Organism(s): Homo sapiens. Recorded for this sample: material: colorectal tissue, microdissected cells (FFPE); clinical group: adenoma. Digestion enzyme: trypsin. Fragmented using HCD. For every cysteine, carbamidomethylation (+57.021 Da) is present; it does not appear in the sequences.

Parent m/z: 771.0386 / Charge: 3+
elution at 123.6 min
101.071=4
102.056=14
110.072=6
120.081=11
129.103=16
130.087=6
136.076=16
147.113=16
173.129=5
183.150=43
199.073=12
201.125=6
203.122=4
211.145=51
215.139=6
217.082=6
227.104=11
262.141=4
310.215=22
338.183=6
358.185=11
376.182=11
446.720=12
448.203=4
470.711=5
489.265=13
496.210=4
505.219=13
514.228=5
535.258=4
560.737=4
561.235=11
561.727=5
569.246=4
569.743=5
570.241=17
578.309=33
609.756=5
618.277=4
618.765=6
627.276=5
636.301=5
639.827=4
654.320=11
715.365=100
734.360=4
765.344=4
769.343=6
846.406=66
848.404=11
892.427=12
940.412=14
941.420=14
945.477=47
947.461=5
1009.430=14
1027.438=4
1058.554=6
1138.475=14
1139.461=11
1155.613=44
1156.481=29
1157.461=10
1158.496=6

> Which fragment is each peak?
E immonium	102.056
H immonium	110.072
y1-H2O	129.103
y1-NH3	130.087
y1	147.113
a2	173.129
int. PL-CO	183.150
int. TN[+0.9840]-H2O	199.073
b2	201.125
int. PL	211.145
int. TN[+0.9840]	217.082
int. EP	227.104
y2	262.141
int. PLV	310.215
b3	338.183
y6++	358.185
y3	376.182
b9++	470.711
y4	489.265
b10-H2O++	505.219
b10++	514.228
b5-H2O	535.258
b11-H2O++	569.743
b11-NH3++	570.241
y10++	578.309
b12-H2O++	618.277
b12-NH3++	618.765
b12++	627.276
b6	654.320
y6	715.365
y13-H2O++	734.360
b7	769.343
y7	846.406
b9	940.412
b9 13C	941.420
y8	945.477
b10-H2O	1009.430
b10	1027.438
y9	1058.554
b11-H2O	1138.475
b11-NH3	1139.461
y10	1155.613
b11	1156.481

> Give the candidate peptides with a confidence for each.
SLHTNTN[+0.9840]GNSEPLVMPEINDK
Match confidence: good
Lower-ranked matches: nothing close

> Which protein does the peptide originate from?
Beta/gamma crystallin domain-containing protein 1 (CRYBG1, Q9Y4K1), residues 1202 to 1222.